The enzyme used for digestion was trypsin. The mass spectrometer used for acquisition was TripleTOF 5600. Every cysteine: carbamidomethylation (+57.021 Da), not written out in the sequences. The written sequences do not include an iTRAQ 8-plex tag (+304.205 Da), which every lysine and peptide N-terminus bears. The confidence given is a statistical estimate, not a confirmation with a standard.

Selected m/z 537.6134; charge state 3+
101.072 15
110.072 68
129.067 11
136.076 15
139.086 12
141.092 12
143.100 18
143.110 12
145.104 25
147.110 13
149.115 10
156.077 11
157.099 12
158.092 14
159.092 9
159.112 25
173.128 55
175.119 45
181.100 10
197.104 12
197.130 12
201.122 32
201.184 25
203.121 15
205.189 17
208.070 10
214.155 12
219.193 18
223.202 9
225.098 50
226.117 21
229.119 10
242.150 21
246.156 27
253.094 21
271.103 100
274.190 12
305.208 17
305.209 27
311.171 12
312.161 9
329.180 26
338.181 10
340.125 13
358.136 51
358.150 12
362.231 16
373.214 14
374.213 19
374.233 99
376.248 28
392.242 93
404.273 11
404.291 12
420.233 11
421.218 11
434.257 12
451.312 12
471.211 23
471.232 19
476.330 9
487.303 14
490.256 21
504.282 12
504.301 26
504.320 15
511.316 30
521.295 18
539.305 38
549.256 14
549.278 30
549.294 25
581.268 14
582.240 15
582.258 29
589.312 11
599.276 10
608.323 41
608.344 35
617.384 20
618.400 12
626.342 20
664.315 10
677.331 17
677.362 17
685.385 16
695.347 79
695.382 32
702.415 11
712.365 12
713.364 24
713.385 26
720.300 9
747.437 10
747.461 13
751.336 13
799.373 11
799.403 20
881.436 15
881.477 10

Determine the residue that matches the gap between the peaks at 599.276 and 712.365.
The spacing of 113.089 matches leucine or isoleucine (L/I), whose residue mass is 113.084.

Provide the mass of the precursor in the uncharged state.
(m/z − 1.00728) × 3 = 1609.818 Da.

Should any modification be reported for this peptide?
No, nothing to report.

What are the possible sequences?
SFSSVSLQLSHD - 99%

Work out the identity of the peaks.
| m/z | ion |
|---|---|
| 271.103 | y2 |
| 392.242 | b1 |
| 695.347 | y6-NH3 |
| 110.072 | immonium H |
| 358.136 | y3 |
| 539.305 | b2 |
| 608.344 | b3-H2O |
| 511.316 | a2 |
| 582.258 | y5-NH3 |
| 305.209 | intact tag |
| 713.385 | b4 |
| 329.180 | internal-SLQ |
| 471.211 | y4 |
| 253.094 | y2-H2O |
| 626.342 | b3 |
| 799.403 | y7 |
| 521.295 | b2-H2O |
| 685.385 | a4 |
| 101.072 | immonium Q |
| 881.436 | y8-NH3 |
| 581.268 | y5-H2O |
| 340.125 | y3-H2O |
| 311.171 | internal-SLQ-H2O |
| 712.365 | y6 |
| 599.276 | y5 |
| 338.181 | internal-LSH |
| 881.477 | b6-H2O |

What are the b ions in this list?
b1, b2, b3 and b4.

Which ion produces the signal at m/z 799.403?
m/z 799.403 represents y7, namely the last 7 residues (SLQLSHD), charge 1+.

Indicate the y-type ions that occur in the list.
y2, y3, y4, y5, y6 and y7.